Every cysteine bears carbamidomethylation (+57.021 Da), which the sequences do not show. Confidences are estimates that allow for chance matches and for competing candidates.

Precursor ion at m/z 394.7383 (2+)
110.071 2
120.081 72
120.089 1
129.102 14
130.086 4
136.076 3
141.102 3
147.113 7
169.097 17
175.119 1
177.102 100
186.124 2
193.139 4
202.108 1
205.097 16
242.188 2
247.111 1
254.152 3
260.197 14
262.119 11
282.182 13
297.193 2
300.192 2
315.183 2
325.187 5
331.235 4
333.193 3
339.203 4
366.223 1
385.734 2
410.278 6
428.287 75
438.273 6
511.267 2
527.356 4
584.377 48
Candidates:
#1 GFGVPALK (prob. 0.99)
Formula: C38H61N9O9
Monoisotopic mass: 787.4592 Da
Error: +3.6 ppm
Explained intensity: 92%
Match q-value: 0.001
Fragment annotation: y1 = 147.113, y2 = 260.197, y3 = 331.235, y4 = 428.287, y5 = 527.356, y6 = 584.377, y7^2 = 366.223, b2 = 205.097, b3 = 262.119, y1-H2O = 129.102, y1-NH3 = 130.086, y2-H2O = 242.188, y4-H2O = 410.278, b6-H2O = 511.267, a2 = 177.102, precursor-H2O^2 = 385.734, int. PA-CO = 141.102, int. PA = 169.097, int. GVP = 254.152, int. PAL = 282.182, int. GVPA = 325.187, imm(F) = 120.081

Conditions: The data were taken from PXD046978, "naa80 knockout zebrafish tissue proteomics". The sample was taken from Danio rerio. Conditions of this sample: material: gut; genotype: wild type. The protein sample was treated with trypsin for digestion. Setup: Orbitrap Exploris 480, HCD.